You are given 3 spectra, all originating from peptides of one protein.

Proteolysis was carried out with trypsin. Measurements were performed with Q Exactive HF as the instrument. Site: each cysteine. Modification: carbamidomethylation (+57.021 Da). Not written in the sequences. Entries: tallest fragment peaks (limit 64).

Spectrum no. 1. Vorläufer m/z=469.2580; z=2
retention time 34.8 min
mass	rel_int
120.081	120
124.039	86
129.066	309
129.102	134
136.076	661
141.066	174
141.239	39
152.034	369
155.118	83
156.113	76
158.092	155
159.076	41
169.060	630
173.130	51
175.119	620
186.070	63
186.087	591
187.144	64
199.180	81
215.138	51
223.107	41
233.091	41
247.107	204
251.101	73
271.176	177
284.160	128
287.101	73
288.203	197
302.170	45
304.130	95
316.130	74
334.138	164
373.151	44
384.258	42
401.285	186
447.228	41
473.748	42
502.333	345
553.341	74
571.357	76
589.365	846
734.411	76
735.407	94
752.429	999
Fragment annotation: {"y1 +R": 175.12, "y2 +L": 288.20, "y3 +L": 401.29, "y4 +T": 502.33, "y5 +S": 589.37, "y6 +Y": 752.43, "b2 +GQ": 186.09, "y2-NH3": 271.18, "y3-NH3": 384.26, "y5-H2O": 571.36, "y6-H2O": 734.41, "y6-NH3": 735.41, "b2-NH3": 169.06, "a2": 158.09, "int(TL-CO)": 187.14, "int(TL)": 215.14, "int(YS-CO)": 223.11, "int(YS-H2O)": 233.09, "int(YS)": 251.10, "int(STL-H2O)": 284.16, "int(STL)": 302.17, "imm(Y)": 136.08}
Putative peptide: GQYSTLLR - confident

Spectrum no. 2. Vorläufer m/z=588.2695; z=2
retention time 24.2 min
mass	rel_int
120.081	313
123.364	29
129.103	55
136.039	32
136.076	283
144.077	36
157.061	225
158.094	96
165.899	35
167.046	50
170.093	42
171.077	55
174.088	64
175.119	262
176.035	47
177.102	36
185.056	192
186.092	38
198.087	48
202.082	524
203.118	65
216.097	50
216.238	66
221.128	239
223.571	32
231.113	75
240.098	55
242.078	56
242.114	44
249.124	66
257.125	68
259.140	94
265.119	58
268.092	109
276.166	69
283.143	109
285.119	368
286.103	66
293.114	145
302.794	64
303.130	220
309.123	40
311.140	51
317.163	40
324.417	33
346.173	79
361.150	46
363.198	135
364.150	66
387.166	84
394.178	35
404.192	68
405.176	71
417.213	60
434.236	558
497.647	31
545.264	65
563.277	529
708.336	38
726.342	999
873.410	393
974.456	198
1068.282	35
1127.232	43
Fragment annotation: {"y1 +R": 175.12, "y2 +T": 276.17, "y3 +S": 363.20, "y4 +A": 434.24, "y5 +E": 563.28, "y6 +Y": 726.34, "y7 +F": 873.41, "y8 +T": 974.46, "b2 +SN": 202.08, "b3 +T": 303.13, "y1-NH3": 158.09, "y2-NH3": 259.14, "y3-NH3": 346.17, "y4-NH3": 417.21, "y5-H2O": 545.26, "y6-H2O": 708.34, "b2-NH3": 185.06, "b3-H2O": 285.12, "b3-NH3": 286.10, "a2": 174.09, "int(NT-H2O)": 198.09, "int(NT)": 216.10, "int(TF-CO)": 221.13, "int(TF-H2O)": 231.11, "int(TF)": 249.12, "int(YE-CO)": 265.12, "int(FY-CO)": 283.14, "int(YE)": 293.11, "int(FY)": 311.14, "int(YEA)": 364.15, "imm(F)": 120.08, "imm(Y)": 136.08}
Putative peptide: SNTFYEASTR - confident

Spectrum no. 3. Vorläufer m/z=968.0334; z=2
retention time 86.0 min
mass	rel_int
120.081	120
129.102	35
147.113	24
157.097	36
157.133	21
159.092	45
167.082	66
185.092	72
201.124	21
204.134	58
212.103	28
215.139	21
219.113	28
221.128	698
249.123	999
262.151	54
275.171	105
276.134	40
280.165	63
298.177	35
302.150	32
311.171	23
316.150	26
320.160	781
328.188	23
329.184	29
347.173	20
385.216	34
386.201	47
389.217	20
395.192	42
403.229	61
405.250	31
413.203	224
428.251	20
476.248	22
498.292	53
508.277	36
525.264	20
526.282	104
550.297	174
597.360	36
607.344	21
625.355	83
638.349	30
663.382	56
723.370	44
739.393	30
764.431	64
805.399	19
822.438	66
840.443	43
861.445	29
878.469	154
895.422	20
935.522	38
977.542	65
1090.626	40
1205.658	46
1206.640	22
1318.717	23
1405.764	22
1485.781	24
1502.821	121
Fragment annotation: {"y1 +K": 147.11, "y2 +G": 204.13, "y3 +A": 275.17, "y4 +Q": 403.23, "y5 +F": 550.30, "y6 +I": 663.38, "y7 +T": 764.43, "y8 +N": 878.47, "y9 +V": 977.54, "y10 +L": 1090.63, "y11 +D": 1205.66, "y13 +SL": 1405.76, "y14 +P": 1502.82, "b2 +TF": 249.12, "b3 +A": 320.16, "y1-H2O": 129.10, "y4-H2O": 385.22, "y4-NH3": 386.20, "y8-NH3": 861.45, "y14-NH3": 1485.78, "b3-H2O": 302.15, "a2": 221.13, "int(PS-CO)": 157.10, "int(PS-H2O)": 167.08, "int(PS)": 185.09, "int(SL)": 201.12, "int(TI)": 215.14, "int(FA)": 219.11, "int(FQ)": 276.13, "int(LPS-H2O)": 280.17, "int(LPS)": 298.18, "int(NTI-H2O)": 311.17, "int(SLD)": 316.15, "int(DLV)": 328.19, "int(NTI)": 329.18, "int(FQA)": 347.17, "int(IFQ)": 389.22, "int(PSLD)": 413.20, "int(LVNT)": 428.25, "int(NTIF)": 476.25, "int(PSLDLV)": 625.36, "imm(F)": 120.08}
Putative peptide: TFALPSLDLVNTIFQAGK - confident

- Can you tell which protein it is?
  Uncharacterized protein (PROFUN_12677, A0A2P6N725, Planoprotostelium fungivorum).

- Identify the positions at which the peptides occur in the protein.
  SNTFYEASTR (149-158), TFALPSLDLVNTIFQAGK (174-191), GQYSTLLR (296-303).

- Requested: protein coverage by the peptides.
  The protein has 518 residues and they cover 36 of them (7%).